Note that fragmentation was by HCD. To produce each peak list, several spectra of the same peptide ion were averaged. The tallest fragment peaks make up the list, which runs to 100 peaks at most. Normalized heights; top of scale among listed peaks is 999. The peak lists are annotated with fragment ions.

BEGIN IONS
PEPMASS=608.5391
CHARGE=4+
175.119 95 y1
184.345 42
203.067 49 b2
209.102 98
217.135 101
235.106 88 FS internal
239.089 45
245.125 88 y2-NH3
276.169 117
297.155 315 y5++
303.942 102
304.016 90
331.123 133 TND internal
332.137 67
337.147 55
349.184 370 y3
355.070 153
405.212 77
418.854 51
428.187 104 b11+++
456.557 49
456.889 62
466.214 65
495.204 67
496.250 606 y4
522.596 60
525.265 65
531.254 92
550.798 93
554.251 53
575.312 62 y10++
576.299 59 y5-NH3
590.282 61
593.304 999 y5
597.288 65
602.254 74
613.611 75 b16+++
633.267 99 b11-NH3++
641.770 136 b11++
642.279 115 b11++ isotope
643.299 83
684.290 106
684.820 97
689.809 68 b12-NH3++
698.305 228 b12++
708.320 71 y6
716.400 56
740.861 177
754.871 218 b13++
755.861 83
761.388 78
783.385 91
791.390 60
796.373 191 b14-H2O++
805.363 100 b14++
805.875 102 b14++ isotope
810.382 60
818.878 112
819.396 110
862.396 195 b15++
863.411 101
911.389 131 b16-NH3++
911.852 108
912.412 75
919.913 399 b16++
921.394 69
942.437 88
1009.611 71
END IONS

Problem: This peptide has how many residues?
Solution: Its length is 21 residues.

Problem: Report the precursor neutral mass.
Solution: 2430.127 Da, the result of (m/z minus 1.00728) times 4.

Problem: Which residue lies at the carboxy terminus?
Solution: Residue: arginine (R).

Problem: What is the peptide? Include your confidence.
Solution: SDASRDNNHRELLTNDPFSSR (prob. 0.99)

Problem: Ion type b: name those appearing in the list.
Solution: b2, b11, b12, b13, b14, b15 and b16.

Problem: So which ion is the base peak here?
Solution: m/z 593.304 is due to y5, that is, the last 5 residues (PFSSR), charge 1+.

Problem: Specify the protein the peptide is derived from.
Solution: Uncharacterized lipoprotein YbjP (ybjP, P75818), residues 76 to 96.